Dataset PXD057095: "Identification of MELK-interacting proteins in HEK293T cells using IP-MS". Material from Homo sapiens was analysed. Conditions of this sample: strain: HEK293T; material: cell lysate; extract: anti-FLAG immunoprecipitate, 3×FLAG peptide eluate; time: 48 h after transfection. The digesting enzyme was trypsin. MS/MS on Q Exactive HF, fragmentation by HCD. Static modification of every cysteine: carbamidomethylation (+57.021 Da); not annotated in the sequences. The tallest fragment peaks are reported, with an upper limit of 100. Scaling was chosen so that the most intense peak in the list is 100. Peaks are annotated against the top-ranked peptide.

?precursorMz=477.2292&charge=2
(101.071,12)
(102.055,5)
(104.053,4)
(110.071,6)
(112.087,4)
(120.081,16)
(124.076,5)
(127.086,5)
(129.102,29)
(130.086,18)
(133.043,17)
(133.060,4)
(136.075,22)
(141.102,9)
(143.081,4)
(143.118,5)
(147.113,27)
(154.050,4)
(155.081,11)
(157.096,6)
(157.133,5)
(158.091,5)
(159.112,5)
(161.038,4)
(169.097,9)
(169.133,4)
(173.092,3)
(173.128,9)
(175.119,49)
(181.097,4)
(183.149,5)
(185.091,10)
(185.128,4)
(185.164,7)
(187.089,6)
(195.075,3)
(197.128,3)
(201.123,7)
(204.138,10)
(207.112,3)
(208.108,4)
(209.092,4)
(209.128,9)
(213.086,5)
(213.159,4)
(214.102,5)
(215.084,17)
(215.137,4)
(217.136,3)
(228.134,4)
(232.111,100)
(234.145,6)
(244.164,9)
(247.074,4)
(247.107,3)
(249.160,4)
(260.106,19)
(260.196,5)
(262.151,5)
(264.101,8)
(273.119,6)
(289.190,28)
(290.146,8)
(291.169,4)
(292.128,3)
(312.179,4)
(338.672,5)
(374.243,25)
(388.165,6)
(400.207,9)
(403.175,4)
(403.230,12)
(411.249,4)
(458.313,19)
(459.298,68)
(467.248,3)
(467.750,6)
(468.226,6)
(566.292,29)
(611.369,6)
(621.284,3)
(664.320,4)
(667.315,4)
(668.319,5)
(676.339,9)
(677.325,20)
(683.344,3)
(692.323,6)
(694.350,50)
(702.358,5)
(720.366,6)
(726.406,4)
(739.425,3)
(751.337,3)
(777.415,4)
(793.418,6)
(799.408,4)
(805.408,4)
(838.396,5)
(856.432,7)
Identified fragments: 175.12 [y1 +R] | 290.15 [y2 +D] | 403.23 [y3 +L] | 566.29 [y4 +Y] | 694.35 [y5 +Q] | 793.42 [y6 +V] | 260.11 [b2 +CV] | 388.17 [b3 +Q] | 158.09 [y1-NH3] | 273.12 [y2-NH3] | 676.34 [y5-H2O] | 677.33 [y5-NH3] | 338.67 [y5-H2O(2+)] | 133.04 [a1] | 232.11 [a2] | 468.23 [precursor-H2O(2+)] | 101.07 [imm. Q] | 112.09 [imm. R-NH3] | 136.08 [imm. Y]
First choice: CVQYLDR, probability 99%
Elemental formula: C40H64N12O13S
Calculated mass: 952.4437 Da
Share of listed intensity explained: 38%
Protein: Vacuolar protein sorting-associated protein 4A (VPS4A, Q9UN37)
Organism: Homo sapiens